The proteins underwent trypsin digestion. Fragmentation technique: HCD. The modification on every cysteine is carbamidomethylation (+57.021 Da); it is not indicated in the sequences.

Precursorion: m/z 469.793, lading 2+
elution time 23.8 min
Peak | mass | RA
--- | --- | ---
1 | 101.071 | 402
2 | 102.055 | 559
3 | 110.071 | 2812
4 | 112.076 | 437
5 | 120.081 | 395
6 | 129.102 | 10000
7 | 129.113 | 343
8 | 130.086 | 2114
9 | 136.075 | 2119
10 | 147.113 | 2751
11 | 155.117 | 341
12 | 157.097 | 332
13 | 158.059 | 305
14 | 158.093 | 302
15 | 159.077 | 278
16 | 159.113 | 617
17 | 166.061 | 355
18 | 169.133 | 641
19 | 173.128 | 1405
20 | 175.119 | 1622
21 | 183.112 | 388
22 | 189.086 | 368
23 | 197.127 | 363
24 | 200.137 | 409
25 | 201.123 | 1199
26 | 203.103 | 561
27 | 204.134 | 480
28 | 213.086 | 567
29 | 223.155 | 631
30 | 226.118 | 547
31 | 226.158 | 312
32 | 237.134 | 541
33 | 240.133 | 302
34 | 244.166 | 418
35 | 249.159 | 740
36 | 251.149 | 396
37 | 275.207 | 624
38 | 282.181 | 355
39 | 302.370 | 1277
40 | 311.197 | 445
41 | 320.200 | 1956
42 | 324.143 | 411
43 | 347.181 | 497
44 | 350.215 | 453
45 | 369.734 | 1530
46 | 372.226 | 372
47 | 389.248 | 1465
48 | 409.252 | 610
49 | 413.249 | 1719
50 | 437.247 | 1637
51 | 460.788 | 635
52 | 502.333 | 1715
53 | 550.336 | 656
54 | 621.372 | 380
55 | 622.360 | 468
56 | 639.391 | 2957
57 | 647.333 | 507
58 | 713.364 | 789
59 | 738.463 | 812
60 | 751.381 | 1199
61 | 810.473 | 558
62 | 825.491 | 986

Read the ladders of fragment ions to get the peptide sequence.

The precursor is at m/z 469.793, its charge is 2+, and its neutral mass is 937.571 Da.

y series, C-terminal residue first, counted from water plus a proton (19.018):
y1 147.113: +128.095 = K
y2 275.207: +128.094 = K
y3 389.248: +114.041 = N
y4 502.333: +113.085 = L/I
y5 639.391: +137.058 = H
y6 738.463: +99.072 = V
y7 825.491: +87.028 = S
End of the y ladder to MH+: 113.09 = L/I

b ladder (N-terminus first), start = proton (1.007):
b2 201.123: +200.116 = a gap consistent with L/I + S, or T + V
b4 437.247: +236.124 = a gap consistent with H + V
b5 550.336: +113.089 = L/I
Step from the final b ion to the whole peptide (MH+ - H2O): 370.23 = an open gap

LSVHINKK matches; calculated mass 937.571 Da. The steps do not tell L from I, so the letters chosen there are not shown by the ladders.

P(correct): 0.99
Interpreted peaks:
mz,ion
110.071,immonium H
129.102,y1-H2O
130.086,y1-NH3
147.113,y1
173.128,a2
183.112,b2-H2O
201.123,b2
223.155,HI-CO internal
237.134,VH internal
251.149,HI internal
275.207,y2
282.181,b3-H2O
320.200,y5^2+
350.215,VHI internal
369.734,y6^2+
372.226,y3-NH3
389.248,y3
409.252,a4
413.249,y7^2+
437.247,b4
460.788,precursor-H2O^2+
502.333,y4
550.336,b5
622.360,y5-NH3
639.391,y5
738.463,y6
825.491,y7